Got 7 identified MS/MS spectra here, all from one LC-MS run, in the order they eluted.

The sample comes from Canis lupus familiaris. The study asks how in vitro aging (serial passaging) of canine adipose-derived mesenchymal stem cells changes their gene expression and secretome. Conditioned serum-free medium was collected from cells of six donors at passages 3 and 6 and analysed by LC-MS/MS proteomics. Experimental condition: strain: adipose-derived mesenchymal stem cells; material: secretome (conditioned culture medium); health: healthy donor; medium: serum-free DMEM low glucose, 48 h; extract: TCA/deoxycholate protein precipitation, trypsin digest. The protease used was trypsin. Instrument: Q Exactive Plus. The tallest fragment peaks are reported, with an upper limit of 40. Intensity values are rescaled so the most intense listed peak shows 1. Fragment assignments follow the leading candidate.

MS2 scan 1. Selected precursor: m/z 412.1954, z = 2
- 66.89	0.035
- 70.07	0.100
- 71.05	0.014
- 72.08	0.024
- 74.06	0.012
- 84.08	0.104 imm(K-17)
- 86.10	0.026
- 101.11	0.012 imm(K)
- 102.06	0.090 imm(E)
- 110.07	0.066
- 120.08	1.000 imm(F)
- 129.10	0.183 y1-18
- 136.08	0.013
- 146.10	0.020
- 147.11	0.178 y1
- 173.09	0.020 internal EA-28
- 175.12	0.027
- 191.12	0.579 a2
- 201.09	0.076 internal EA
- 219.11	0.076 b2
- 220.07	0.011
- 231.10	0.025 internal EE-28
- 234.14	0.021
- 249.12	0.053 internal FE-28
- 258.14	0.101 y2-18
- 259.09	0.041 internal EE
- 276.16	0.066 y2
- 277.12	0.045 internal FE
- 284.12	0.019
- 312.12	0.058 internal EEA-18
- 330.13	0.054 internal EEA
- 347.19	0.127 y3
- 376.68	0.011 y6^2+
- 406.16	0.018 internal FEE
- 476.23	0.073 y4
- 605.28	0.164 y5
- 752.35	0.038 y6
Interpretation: AFEEAEK (prob. 99%)

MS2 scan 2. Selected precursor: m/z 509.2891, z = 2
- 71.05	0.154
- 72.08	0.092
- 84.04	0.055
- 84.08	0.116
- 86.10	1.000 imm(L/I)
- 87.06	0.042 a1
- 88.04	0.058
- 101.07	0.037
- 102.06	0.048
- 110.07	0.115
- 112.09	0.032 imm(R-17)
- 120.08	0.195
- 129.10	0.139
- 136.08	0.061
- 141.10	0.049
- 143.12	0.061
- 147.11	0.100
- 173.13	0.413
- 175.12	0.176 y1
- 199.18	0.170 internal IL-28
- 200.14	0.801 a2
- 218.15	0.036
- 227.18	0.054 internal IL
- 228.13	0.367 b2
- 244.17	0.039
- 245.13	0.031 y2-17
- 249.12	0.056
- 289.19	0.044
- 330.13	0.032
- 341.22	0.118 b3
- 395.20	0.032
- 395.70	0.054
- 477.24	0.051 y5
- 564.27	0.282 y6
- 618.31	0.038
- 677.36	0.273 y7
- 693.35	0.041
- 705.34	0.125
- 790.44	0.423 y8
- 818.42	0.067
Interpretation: NILISSAGSR (prob. 98%)

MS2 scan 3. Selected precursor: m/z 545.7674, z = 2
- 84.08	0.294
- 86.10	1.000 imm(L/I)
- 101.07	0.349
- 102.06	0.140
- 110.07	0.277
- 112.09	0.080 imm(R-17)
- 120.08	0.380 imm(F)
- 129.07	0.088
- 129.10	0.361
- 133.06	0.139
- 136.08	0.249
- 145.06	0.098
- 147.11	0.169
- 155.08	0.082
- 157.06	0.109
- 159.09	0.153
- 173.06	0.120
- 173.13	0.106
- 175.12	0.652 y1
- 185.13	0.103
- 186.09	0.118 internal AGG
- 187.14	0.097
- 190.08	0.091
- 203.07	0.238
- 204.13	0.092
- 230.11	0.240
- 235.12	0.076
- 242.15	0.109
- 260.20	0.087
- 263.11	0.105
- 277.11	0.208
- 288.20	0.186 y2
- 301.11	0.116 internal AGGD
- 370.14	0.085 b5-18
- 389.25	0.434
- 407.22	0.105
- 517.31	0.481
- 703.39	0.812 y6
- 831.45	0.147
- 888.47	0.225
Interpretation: SAGGDFGNPLR (prob. 90%)

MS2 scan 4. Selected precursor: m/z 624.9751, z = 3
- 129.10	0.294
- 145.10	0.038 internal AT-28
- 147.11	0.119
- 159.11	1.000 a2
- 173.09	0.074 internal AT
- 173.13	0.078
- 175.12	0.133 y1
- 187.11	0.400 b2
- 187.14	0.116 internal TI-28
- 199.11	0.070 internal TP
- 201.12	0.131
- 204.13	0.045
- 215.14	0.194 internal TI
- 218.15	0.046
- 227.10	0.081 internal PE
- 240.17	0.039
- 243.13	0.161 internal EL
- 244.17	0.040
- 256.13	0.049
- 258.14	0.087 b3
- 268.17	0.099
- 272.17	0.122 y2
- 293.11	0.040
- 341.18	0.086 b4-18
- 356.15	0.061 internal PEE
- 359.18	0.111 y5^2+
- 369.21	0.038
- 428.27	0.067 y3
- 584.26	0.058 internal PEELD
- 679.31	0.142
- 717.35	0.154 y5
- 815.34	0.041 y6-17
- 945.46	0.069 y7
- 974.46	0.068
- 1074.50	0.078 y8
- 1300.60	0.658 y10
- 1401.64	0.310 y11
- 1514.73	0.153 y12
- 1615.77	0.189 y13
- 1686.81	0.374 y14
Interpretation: SVATITPEELDC[Carbamidomethyl]ERPR (prob. 99%)

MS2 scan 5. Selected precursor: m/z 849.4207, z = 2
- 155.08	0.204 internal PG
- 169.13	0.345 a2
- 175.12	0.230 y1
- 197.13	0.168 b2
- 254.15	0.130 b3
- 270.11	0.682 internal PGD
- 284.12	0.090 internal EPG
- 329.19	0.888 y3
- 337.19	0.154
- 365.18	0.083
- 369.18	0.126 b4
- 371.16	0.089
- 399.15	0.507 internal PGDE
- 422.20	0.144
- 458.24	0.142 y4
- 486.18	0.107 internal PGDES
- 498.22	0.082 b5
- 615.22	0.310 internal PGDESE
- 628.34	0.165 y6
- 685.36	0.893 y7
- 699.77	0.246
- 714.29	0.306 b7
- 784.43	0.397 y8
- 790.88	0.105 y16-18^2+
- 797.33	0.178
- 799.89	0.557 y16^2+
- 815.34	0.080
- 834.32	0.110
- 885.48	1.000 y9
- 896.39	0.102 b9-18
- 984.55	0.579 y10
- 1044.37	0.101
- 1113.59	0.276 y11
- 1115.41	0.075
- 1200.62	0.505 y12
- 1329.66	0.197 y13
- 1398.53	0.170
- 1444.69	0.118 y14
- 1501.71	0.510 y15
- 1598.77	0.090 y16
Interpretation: VPGDESEVTVGGLEPGR (prob. 99%)

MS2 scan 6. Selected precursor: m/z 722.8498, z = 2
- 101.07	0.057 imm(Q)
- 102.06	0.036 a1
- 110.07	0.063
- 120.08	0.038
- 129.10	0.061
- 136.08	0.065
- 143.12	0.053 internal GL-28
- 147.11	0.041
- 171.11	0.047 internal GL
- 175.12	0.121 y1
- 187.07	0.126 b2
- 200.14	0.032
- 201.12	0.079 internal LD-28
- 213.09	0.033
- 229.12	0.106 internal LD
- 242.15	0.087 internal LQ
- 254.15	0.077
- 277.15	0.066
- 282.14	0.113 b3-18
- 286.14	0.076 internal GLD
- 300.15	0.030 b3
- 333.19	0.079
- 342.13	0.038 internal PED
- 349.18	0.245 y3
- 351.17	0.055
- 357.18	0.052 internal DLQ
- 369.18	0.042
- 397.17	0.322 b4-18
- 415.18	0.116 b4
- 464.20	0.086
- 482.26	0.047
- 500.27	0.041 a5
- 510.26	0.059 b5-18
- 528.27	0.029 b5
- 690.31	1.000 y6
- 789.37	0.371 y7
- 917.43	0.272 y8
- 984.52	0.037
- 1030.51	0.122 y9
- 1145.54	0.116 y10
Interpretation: EGLDLQVPEDSSR (prob. 99%)

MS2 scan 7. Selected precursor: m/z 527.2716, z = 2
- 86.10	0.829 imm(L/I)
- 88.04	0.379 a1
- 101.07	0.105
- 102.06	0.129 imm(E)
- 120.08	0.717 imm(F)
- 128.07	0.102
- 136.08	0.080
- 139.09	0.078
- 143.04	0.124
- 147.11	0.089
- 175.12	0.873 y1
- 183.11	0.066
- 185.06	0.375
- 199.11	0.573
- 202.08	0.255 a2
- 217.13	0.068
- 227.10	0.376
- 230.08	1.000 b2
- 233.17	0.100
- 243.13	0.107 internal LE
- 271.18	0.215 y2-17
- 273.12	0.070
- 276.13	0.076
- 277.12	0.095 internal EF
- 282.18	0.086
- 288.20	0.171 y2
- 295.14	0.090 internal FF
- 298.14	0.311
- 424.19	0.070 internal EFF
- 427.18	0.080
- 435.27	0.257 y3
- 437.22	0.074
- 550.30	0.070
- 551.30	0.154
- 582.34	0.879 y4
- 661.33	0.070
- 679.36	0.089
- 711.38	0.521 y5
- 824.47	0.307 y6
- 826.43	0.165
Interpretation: DNLEFFLR (prob. 99%)